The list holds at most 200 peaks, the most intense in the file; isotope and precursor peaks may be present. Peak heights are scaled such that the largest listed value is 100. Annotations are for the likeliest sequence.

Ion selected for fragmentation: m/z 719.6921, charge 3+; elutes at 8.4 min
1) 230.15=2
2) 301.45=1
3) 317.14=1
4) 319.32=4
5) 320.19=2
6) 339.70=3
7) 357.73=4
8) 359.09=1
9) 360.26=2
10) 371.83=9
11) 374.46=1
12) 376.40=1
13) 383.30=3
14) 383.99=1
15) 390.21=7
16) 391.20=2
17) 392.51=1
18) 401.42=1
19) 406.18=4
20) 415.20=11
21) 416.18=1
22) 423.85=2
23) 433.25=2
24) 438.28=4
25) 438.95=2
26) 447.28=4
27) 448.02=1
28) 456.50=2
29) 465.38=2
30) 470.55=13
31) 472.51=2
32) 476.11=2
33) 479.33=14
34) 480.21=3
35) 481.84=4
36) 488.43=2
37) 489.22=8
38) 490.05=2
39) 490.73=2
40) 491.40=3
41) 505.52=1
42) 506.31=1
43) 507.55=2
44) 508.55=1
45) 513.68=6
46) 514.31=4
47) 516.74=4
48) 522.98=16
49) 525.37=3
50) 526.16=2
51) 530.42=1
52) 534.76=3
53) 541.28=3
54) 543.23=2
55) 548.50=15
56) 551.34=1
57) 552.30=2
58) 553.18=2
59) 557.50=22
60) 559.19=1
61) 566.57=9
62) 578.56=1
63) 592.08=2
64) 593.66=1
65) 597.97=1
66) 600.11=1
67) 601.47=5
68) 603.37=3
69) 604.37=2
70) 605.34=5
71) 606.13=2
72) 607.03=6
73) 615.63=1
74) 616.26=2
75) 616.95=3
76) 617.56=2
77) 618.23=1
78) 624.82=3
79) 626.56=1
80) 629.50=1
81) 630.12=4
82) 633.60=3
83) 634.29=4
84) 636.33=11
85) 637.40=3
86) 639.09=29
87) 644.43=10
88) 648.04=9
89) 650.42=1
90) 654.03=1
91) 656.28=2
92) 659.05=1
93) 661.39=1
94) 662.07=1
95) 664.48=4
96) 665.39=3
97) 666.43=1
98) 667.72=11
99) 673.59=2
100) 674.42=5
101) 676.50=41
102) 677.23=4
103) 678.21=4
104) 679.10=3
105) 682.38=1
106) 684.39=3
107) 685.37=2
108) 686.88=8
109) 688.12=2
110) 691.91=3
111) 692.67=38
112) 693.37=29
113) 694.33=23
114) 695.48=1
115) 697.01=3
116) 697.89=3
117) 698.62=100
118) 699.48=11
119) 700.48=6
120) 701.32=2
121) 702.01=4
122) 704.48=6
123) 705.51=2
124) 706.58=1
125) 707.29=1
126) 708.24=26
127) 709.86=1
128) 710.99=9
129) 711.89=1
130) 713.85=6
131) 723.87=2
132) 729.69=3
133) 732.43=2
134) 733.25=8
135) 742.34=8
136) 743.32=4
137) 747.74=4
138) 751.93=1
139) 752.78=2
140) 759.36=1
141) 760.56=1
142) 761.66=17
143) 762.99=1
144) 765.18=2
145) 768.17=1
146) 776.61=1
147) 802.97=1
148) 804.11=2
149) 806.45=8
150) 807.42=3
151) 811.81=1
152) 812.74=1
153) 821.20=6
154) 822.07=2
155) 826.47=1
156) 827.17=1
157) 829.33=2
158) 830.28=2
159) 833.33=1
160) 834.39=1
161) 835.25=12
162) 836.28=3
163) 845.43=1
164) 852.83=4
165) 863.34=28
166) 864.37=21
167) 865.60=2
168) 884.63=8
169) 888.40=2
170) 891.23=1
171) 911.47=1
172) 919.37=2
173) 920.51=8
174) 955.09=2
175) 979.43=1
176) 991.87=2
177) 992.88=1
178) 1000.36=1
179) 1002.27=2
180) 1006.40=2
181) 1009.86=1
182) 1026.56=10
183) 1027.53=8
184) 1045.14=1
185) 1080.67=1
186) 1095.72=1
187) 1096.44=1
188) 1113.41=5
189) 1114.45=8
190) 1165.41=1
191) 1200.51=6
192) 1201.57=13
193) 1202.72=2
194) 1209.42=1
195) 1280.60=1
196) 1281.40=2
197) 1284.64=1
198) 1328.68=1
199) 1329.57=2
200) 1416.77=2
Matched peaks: 390.21 = y4; 489.22 = y5 +V; 636.33 = y6 +F; 693.37 = y7 +G; 806.45 = y8 +L; 863.34 = y9 +G; 1026.56 = y10 +Y; 557.50 = y11(2+) +S; 1200.51 = y12 +S; 708.24 = y14(2+) +SQ; 605.34 = b3 +[+229.1629]-M[+15.9949]VE; 742.34 = b4 +H; 371.83 = b4(2+); 829.33 = b5 +S; 415.20 = b5(2+); 479.33 = b6(2+) +Q; 522.98 = b7(2+) +S; 566.57 = b8(2+) +S; 648.04 = b9(2+) +Y; 676.50 = b10(2+) +G; 761.66 = b12(2+) +LG; 835.25 = b13(2+) +F; 884.63 = b14(2+) +V; 548.50 = y11-H2O(2+); 1114.45 = b8-NH3; 639.09 = b9-H2O(2+); 667.72 = b10-H2O(2+) or b10-NH3(2+); 391.20 = y4 isotope; 490.05 = y5 isotope; 637.40 = y6 isotope; 743.32 = b4 isotope; 807.42 = y8 isotope; 1027.53 = y10 isotope
Top candidate: [+229.1629]-M[+15.9949]VEHSQSSYGLGFVASGR
Posterior probability: 0.99
Modified residues: a TMT 6/10/11-plex tag on the N-terminus and oxidation on M1; Matched intensity: 40%; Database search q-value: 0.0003; From protein: Acyl-coenzyme A synthetase ACSM5, mitochondrial (Acsm5, Q8BGA8); Location: 238-255

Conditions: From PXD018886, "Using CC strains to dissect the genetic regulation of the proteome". The sample analysed here came from Mus musculus. Experimental condition: material: liver; strain: Collaborative Cross inbred strains (mixed); mixed: 10 Collaborative Cross mice of both sexes plus pooled reference channel. Enzymatic digestion was performed using trypsin. The instrument in this experiment was Orbitrap Fusion Lumos; ions were fragmented by CID. Expect fragment mass errors of up to 0.5 m/z.